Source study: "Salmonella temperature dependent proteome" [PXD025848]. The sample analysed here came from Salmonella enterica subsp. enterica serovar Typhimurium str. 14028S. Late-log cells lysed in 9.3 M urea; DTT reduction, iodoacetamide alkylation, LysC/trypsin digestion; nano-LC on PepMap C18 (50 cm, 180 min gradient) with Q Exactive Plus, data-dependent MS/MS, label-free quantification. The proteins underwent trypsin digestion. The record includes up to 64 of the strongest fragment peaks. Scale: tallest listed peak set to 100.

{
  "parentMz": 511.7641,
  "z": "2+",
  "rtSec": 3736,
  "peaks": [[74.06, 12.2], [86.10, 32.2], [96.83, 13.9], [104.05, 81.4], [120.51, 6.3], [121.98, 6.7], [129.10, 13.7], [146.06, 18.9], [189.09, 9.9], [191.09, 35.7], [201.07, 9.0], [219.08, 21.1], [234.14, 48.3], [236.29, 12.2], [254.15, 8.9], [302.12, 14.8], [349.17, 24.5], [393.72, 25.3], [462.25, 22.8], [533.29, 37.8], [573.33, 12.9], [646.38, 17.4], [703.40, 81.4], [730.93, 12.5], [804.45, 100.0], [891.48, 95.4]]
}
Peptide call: MSTGLALDSK (prob. 50%) or MSTGLAIDSK (prob. 50%)
Precursor neutral mass: 1021.514 Da
Marked peaks (best match): 74.06 -> imm T, 86.10 -> imm L/I, 104.05 -> imm M, 129.10 -> y1-H2O, 189.09 -> int ST, 191.09 -> a2, 201.07 -> b2-H2O, 219.08 -> b2, 234.14 -> y2, 302.12 -> b3-H2O, 349.17 -> y3, 393.72 -> y8-H2O++, 462.25 -> y4, 533.29 -> y5, 646.38 -> y6, 703.40 -> y7, 804.45 -> y8, 891.48 -> y9